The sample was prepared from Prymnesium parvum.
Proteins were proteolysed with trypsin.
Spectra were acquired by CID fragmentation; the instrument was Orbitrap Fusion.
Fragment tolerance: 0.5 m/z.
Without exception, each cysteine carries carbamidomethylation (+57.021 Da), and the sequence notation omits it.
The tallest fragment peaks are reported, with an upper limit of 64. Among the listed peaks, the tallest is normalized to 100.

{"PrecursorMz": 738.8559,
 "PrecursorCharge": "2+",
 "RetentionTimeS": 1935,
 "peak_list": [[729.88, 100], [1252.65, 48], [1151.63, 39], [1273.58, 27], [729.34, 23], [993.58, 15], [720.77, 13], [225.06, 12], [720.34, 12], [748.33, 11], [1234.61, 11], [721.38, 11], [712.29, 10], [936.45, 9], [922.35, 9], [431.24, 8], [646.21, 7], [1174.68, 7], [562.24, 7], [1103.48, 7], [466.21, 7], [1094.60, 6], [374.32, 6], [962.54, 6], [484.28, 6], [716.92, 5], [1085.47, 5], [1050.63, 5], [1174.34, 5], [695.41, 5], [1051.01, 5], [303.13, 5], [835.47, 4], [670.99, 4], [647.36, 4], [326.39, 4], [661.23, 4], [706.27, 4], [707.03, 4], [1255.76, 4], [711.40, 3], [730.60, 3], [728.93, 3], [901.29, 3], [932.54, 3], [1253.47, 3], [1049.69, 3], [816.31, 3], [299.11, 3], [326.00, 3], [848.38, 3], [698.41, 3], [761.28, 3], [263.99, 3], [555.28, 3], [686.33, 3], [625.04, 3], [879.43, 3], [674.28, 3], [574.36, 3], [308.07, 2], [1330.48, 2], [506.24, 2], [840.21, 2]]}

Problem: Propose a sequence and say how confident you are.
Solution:
- SHTGTGGMSSSLAVGK: near certain

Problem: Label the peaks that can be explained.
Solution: 303.13 is y3, 374.32 is y4, 574.36 is y6, 748.33 is y8, 879.43 is y9, 936.45 is y10, 993.58 is y11, 1094.60 is y12, 1151.63 is y13, 1252.65 is y14, 695.41 is y15²⁺, 225.06 is b2, 484.28 is b5, 729.34 is b8, 816.31 is b9, 1103.48 is b12, 1174.68 is b13, 1273.58 is b14, 1234.61 is y14-H2O, 466.21 is b5-H2O, 711.40 is b8-H2O, 712.29 is b8-NH3, 1085.47 is b12-H2O, 1255.76 is b14-H2O, 729.88 is parent-H2O²⁺, 1253.47 is y14+i

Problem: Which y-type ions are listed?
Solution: y3, y4, y6, y8, y9, y10, y11, y12, y13, y14 and y15.

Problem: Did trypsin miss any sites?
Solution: Zero missed sites.

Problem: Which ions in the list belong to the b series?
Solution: b2, b5, b8, b9, b12, b13 and b14.

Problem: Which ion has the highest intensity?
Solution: Identity of m/z 729.88: parent-H2O²⁺ - the whole peptide after loss of water.